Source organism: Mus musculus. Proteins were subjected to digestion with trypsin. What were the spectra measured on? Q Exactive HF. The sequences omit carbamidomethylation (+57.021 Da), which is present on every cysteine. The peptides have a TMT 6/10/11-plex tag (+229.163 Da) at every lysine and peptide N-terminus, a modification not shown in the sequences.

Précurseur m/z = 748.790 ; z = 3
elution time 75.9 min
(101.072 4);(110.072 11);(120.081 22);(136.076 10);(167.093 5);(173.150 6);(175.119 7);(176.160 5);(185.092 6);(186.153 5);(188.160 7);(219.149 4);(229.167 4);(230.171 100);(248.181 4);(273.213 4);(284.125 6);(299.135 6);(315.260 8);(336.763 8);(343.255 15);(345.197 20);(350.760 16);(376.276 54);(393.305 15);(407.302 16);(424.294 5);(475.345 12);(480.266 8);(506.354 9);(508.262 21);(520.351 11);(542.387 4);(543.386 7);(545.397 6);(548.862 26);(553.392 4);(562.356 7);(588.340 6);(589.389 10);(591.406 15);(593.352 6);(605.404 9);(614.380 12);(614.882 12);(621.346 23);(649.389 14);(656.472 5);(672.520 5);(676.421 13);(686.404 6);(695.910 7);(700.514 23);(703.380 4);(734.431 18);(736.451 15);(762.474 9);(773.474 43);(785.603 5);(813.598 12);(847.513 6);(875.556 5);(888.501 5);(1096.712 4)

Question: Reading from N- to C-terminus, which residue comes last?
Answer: K, that is, lysine.

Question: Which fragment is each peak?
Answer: {"376.276": "y1", "475.345": "y2", "589.389": "y3", "676.421": "y4", "773.474": "y5", "888.501": "y6", "343.255": "b1", "700.514": "b2", "350.760": "b2++", "813.598": "b3", "407.302": "b3++", "520.351": "b5++", "1096.712": "b6", "548.862": "b6++", "605.404": "b7++", "736.451": "b9++", "315.260": "a1", "672.520": "a2", "785.603": "a3", "185.092": "internal PS", "284.125": "internal PEG", "299.135": "internal PSN", "120.081": "immonium F", "230.171": "cleaved tag"}

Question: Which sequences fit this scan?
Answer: LKIPEGLFDPSNVK
P(correct): 0.90
Likely also present: DYIIISWK, 2+, precursor 748.45. Ions: b2 508.262, y2 562.356, b3 621.346, y3 649.389, b4 734.431, y4 762.474, b5 847.513, y5 875.556